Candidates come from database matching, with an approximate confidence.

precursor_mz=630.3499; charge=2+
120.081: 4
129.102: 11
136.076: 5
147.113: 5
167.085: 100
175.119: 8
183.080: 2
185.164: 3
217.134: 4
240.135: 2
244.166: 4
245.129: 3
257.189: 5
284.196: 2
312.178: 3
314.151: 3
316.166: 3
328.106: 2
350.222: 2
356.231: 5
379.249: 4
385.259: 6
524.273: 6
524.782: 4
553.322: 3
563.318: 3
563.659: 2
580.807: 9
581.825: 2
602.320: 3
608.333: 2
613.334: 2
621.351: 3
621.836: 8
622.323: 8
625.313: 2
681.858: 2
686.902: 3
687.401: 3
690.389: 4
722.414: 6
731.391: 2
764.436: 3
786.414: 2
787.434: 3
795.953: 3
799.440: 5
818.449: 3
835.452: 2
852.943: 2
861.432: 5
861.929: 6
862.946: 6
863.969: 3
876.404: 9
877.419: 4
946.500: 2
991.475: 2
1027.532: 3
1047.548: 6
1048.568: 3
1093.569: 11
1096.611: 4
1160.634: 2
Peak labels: 175.119: y1, 312.178: y2, 553.322: y4, 690.389: y5, 818.449: y6, 946.500: y7, 1047.548: y8, 524.273: y8++, 1160.634: y9, 835.452: b7, 185.164: a2, 621.351: parent-H2O++, 621.836: parent-NH3++
Assignment: VITQQHQIHR
Match confidence: very strong
Modified residues: none
Molecular formula: C54H90N20O15
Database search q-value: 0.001
Source protein: Nuclear receptor coactivator 5 (NCOA5, Q9HCD5)
Residues: 255-264
Organism: Homo sapiens
Order not shown by the fragments: none

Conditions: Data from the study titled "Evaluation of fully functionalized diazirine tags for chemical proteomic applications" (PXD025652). organism=Homo sapiens. Digested with trypsin. Mass spectrometer: Orbitrap Fusion Lumos. Fragmentation method: HCD.